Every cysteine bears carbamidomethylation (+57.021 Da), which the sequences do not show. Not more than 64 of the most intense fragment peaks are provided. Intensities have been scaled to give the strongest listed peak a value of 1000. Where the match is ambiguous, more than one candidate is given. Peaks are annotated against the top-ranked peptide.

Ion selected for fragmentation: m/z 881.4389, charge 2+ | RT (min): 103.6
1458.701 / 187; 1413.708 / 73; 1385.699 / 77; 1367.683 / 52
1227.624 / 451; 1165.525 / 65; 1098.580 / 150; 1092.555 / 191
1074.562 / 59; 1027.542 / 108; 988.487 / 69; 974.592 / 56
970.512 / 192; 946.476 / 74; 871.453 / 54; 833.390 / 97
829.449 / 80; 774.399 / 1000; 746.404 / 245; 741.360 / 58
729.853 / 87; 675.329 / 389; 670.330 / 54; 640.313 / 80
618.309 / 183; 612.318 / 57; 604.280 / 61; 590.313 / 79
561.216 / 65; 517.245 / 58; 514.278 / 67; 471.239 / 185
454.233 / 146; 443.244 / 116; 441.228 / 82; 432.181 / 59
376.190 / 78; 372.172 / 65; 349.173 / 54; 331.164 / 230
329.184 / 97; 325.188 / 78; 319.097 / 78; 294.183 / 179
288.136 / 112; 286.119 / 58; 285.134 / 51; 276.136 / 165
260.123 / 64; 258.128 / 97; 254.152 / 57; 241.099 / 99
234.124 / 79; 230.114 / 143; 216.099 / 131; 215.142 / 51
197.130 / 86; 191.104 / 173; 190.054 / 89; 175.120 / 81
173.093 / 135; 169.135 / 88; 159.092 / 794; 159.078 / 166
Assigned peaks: y(2) (191.10), y(4) (349.17), y(10) (988.49), b(4) (471.24), b(5) (618.31), b(6) (675.33), b(7) (774.40), b(8) (871.45), b(9) (970.51), b(10) (1027.54), b(10)++ (514.28), b(11) (1098.58), b(12) (1227.62), b(13) (1413.71), y(2)-H2O (173.09), y(3)-H2O (230.11), y(4)-H2O (331.16), y(5)-H2O (517.25), a(4) (443.24), a(5) (590.31), a(7) (746.40), internal-TG (159.08), internal-VP-CO (169.14), internal-VP (197.13), internal-GVP (254.15), internal-HF (285.13), internal-WT (288.14), internal-PVGA (325.19), internal-AYH (372.17), internal-HFGV (441.23), internal-PVGAE (454.23), internal-PVGAEW (640.31), imm W (159.09)
Best match: VAYHFGVPVGAEWTGTA
Posterior probability: 0.99
Modifications: none
Chemical formula: C83H116N20O23
Precursor mass error: +6.3 ppm
Matched intensity: 69%
Cleavages seen: 11 of 16
Termini: one end was not made by the enzyme

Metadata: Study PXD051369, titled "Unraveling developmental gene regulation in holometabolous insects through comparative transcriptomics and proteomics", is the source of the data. organism=Bombyx mori. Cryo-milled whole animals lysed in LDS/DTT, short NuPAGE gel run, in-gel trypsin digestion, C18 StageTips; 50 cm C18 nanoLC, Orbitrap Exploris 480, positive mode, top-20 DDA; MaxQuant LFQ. Sample conditions: material: whole animal; time: egg, freshly laid (white); stage: egg. For digestion, trypsin was used. Fragmentation: HCD; instrument: Orbitrap Exploris 480.